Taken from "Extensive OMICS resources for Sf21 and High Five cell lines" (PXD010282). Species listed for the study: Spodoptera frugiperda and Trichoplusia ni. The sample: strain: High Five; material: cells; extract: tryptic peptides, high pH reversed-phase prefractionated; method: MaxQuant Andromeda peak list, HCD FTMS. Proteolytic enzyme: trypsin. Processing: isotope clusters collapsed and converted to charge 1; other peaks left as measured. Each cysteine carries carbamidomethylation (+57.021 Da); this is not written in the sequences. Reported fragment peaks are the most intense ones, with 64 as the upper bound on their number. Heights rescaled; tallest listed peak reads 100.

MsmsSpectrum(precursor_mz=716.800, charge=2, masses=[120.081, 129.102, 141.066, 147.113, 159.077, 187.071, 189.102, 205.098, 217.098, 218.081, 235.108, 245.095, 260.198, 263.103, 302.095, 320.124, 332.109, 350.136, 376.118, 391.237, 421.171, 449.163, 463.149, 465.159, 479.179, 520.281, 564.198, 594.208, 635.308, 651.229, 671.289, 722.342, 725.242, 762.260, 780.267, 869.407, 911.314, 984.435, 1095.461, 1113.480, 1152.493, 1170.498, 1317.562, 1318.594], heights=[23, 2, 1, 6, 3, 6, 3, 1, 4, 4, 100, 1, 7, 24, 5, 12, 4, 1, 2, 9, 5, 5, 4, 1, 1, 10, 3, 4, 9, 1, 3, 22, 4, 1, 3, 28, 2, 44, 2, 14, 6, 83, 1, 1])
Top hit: N[+0.9840]FGEDFSDEMLK (prob. 99%)
Modified residues: deamidation on N1
Formula: C62H89N13O24S
Theoretical neutral mass: 1431.5864 Da
Bonds covered: 11 of 11
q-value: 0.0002
Peak labels:
y1 147.113
y2 260.198
y3 391.237
y4 520.281
y5 635.308
y6 722.342
y7 869.407
y8 984.435
y9 1113.480
y10 1170.498
y11 1317.562
b2 263.103
b3 320.124
b4 449.163
b5 564.198
y1-H2O 129.102
y9-H2O 1095.461
y10-H2O 1152.493
b2-H2O 245.095
a2 235.108
a4 421.171
int. GE-CO 159.077
int. GE 187.071
int. FG 205.098
int. SDE 332.109
int. DFS 350.136
int. DEM 376.118
int. SDEM 463.149
int. DFSD 465.159
int. EDFS 479.179
immonium F 120.081